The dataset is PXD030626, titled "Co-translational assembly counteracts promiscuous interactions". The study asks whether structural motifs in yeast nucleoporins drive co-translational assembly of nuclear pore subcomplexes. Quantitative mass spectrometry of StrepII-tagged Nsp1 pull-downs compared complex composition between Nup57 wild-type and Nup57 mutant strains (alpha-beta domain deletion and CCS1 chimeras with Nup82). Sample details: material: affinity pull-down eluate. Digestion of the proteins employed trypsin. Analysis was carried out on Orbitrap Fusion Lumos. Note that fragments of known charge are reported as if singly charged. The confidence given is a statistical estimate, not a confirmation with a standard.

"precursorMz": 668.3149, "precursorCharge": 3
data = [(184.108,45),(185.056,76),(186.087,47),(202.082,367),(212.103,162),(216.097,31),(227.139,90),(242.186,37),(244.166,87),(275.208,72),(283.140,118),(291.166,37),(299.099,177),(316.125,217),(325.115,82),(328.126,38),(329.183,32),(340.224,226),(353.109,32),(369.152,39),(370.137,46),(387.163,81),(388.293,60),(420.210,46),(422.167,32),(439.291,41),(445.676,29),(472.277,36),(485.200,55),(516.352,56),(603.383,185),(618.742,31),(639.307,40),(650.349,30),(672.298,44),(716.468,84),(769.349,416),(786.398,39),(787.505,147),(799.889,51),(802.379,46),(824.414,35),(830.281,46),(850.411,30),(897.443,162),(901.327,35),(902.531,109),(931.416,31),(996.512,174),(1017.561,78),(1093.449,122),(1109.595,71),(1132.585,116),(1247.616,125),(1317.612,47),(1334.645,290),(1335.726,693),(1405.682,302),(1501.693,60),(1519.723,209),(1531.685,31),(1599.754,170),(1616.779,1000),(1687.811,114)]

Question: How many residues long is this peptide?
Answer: The peptide is 19 residues long.

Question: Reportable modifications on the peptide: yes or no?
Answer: Negative.

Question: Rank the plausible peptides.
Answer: SNNAPNASDDDDALSQLKK [high, 99%]

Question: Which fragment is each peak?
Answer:
275.208	y2
388.293	y3
516.352	y4
603.383	y5
716.468	y6
787.505	y7
902.531	y8
1017.561	y9
1132.585	y10
1247.616	y11
1334.645	y12
1405.682	y13
1519.723	y14
1616.779	y15
1687.811	y16
639.307	y18^3
202.082	b2
316.125	b3
387.163	b4
1317.612	y12-17
1599.754	y15-17
799.889	y15-18^2
185.056	b2-17
299.099	b3-17
369.152	b4-18
370.137	b4-17
184.108	int. PN-28
186.087	int. NA
212.103	int. PN
216.097	int. SQ
242.186	int. LK
283.140	int. NAP
329.183	int. LSQ
485.200	int. PNASD